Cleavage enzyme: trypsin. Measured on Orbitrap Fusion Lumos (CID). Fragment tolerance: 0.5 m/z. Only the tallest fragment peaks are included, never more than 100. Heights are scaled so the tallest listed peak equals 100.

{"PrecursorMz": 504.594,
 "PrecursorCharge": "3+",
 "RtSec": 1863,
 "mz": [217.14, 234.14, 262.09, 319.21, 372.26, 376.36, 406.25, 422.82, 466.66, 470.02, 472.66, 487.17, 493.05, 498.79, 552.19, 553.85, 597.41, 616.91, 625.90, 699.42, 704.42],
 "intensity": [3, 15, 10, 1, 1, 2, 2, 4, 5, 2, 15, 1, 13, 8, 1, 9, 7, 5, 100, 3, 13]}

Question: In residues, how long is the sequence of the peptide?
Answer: 11 residues.

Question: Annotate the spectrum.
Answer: y1 +K[+229.1629] at 376.36, y5++ at 422.82, y6++ +V at 472.66, y7++ +Y at 553.85, y8++ +S at 597.41, y9++ +G at 625.90, y10++ +F at 699.42, y10+++ at 466.66, b2 +NF at 262.09, b3 +G at 319.21, b4 +S at 406.25, y9-H2O++ at 616.91, a2 at 234.14, prec-H2O+++ at 498.79

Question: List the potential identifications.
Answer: NFGSYVTHETK[+229.1629] (confidence 99%)

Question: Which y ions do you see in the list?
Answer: y1, y5, y6, y7, y8, y9 and y10.

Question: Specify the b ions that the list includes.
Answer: b2, b3 and b4.

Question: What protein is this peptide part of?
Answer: Dynein light chain 1, cytoplasmic (DYNLL1, P63167), residues 61 to 71; it is shared, with other genes numbering 1.